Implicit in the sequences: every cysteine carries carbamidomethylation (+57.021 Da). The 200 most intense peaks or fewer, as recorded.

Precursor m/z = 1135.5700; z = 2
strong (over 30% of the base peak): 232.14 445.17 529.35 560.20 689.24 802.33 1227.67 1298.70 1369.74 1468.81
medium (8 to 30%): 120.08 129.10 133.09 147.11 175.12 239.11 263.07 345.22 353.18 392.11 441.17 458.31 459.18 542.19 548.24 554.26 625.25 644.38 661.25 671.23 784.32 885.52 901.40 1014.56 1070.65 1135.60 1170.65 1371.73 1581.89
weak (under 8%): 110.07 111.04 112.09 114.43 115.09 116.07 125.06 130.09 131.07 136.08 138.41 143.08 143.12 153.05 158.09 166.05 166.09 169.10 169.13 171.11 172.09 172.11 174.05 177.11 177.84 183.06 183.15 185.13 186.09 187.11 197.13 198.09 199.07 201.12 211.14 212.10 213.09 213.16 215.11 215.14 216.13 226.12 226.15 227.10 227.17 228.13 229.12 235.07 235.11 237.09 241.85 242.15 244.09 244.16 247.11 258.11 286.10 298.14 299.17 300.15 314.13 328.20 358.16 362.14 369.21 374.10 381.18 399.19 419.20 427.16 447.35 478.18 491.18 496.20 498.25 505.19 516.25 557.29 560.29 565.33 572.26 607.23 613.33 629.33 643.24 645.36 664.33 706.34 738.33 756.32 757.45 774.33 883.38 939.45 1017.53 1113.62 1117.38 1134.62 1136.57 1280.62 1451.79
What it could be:
  [Gln->pyro-Glu]-QSVM[Oxidation]DEIVAAGGVEQLDALLGR | 99%
Chemical formula: C96H160N26O35S | Explained intensity: 76% | Bonds covered: 20 of 21 | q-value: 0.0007 | Measured neutral mass: 2269.125 Da | Stretches of unproven order: Q1-S2
Identified fragments: 112.09 imm. R-NH3 | 115.09 int AA-CO | 143.08 int AA | 143.12 int VA-CO | 158.09 y1-NH3 | 169.10 int SV-H2O | 171.11 int VA | 175.12 y1 | 185.13 int AL | 186.09 int AGG | 187.11 int SV | 199.07 b2 | 201.12 int VE-CO | 213.16 int IV | 215.11 y2-NH3 | 227.17 int LL | 229.12 int VE | 232.14 y2 | 235.07 int M[Oxidation]D-CO | 242.15 int QL | 247.11 int VM[Oxidation] | 258.11 int EQ | 263.07 int M[Oxidation]D | 298.14 b3 | 299.17 int VAAG | 300.15 int LDA | 328.20 y3-NH3 | 345.22 y3 | 358.16 int DEI | 362.14 int VM[Oxidation]D | 374.10 int M[Oxidation]DE-H2O | 381.18 b4-CH4SO | 392.11 int M[Oxidation]DE | 427.16 b4-H2O | 445.17 b4 | 458.31 y4 | 491.18 int VM[Oxidation]DE | 496.20 b5-CH4SO | 505.19 int M[Oxidation]DEI | 529.35 y5 | 542.19 b5-H2O | 560.20 b5 | 625.25 b6-CH4SO | 644.38 y6 | 661.25 a6 | 671.23 b6-H2O | 689.24 b6 | 738.33 b7-CH4SO | 757.45 y7 | 774.33 a7 | 784.32 b7-H2O | 802.33 b7 | 883.38 b8-H2O | 885.52 y8 | 901.40 b8 | 1014.56 y9 | 1113.62 y10 | 1170.65 y11 | 1227.67 y12 | 1298.70 y13 | 1369.74 y14 | 1451.79 y15-NH3 | 1468.81 y15 | 1581.89 y16

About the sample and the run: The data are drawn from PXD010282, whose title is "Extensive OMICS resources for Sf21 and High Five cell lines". Organisms in this study: Spodoptera frugiperda and Trichoplusia ni. The sample: strain: Sf21; material: cells; extract: tryptic peptides, high pH reversed-phase prefractionated; method: MaxQuant Andromeda peak list, HCD FTMS. The enzyme used for digestion was trypsin. Charge deconvolution was applied to those fragments whose charge was readable.